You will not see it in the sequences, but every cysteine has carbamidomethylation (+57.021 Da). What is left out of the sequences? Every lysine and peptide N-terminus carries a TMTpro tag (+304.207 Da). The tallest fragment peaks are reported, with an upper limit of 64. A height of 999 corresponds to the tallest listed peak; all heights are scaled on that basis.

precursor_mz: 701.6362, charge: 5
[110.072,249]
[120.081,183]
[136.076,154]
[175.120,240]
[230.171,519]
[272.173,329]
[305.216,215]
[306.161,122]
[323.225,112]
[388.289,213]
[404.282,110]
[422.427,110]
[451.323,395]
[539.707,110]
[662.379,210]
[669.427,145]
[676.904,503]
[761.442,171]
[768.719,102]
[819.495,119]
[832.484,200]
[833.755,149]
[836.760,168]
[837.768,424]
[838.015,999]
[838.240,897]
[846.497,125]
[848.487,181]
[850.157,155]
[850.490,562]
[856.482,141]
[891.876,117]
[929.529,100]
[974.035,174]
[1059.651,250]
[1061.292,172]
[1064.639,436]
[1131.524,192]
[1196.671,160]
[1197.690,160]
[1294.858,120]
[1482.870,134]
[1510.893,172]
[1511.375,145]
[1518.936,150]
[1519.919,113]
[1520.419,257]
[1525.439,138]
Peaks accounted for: y_1+ = 451.323 | y_6++ = 669.427 | b_1+ = 404.282 | b_3+ = 662.379 | b_4+ = 761.442 | b_5+ = 832.484 | b_16-NH3++ = 1518.936 | cleaved tag = 305.216
Peptide call: VEEVAVKEEIKVEKPEK - high
Modifications: only the fixed ones | Molecular formula: C128[13C]35H276N26[15N]10O45 | Calculated monoisotopic mass: 3503.1293 Da | Share of listed intensity explained: 14% | Bond coverage: 6 of 16 | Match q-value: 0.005 | From protein: Neurofilament medium polypeptide (Nefm, P08553) | Neutral mass: 3503.145 Da | Order not fixed by the main ion series: V6-K11, V12-E16

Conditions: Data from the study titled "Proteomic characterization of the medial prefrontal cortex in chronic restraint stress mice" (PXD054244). This sample is of Mus musculus origin. Enzymatic digestion was performed using trypsin. Acquired on Orbitrap Fusion Lumos.